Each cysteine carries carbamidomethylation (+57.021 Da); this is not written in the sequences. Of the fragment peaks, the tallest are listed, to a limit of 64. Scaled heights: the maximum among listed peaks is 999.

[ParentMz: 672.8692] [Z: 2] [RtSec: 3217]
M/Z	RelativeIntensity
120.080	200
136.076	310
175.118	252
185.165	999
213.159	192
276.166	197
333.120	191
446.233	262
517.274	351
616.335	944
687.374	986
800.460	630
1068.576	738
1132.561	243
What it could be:
1) LVANM(ox)LAVAGVDR - 99%
Formula: C57H101N17O18S
Precursor error: +0.5 ppm
Neutral mass: 1343.724 Da
Annotated peaks: 175.12 y1 | 185.17 a2 | 213.16 b2 | 333.12 int. ANM(ox) | 446.23 y4 | 517.27 y5 | 616.34 y6 | 687.37 y7 | 800.46 y8 | 1068.58 y11-CH4SO | 1132.56 y11

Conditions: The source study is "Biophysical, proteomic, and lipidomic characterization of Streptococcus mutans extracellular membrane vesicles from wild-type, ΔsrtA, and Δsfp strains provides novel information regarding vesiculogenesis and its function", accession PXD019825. In terms of species, the sample is from Streptococcus mutans serotype C. Digestion was done with trypsin. The mass spectrometer used for acquisition was Q Exactive HF.